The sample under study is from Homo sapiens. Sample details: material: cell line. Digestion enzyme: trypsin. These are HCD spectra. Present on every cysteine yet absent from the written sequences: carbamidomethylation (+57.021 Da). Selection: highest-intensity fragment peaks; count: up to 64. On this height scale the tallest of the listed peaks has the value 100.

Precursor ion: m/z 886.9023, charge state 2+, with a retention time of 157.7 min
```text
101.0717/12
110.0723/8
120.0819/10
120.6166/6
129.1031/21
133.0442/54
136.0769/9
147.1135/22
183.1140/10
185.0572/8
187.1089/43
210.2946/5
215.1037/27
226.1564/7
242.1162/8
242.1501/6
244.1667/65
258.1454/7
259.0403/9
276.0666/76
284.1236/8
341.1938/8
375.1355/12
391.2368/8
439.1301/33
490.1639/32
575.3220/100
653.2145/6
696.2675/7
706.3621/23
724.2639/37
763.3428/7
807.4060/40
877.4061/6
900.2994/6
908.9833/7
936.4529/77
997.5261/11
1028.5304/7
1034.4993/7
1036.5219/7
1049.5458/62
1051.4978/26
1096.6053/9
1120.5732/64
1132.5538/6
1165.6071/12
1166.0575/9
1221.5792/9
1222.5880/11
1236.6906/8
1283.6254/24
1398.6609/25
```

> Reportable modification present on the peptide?
Modifications to report: none.

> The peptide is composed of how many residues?
15 amino acid residues.

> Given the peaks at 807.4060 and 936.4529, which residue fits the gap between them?
Peak-to-peak difference 129.0469; matches glutamate (E), residue mass 129.0426.

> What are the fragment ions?
147.1135 = y1 +K, 244.1667 = y2 +P, 391.2368 = y3 +F, 575.3220 = y5 +PS, 706.3621 = y6 +M, 807.4060 = y7 +T, 936.4529 = y8 +E, 1049.5458 = y9 +I, 1120.5732 = y10 +A, 1283.6254 = y11 +Y, 1398.6609 = y12 +D, 215.1037 = b2 +DV, 375.1355 = b3 +C, 490.1639 = b4 +D, 724.2639 = b6 +YA, 129.1031 = y1-H2O, 226.1564 = y2-H2O, 187.1089 = a2, 696.2675 = a6, 276.0666 = int(CD), 439.1301 = int(CDY), 120.0819 = imm F, 133.0442 = imm C(cam), 136.0769 = imm Y

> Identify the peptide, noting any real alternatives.
DVCDYAIETMPSFPK
Reliability: firm, 99%

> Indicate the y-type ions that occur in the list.
y1, y2, y3, y5, y6, y7, y8, y9, y10, y11 and y12.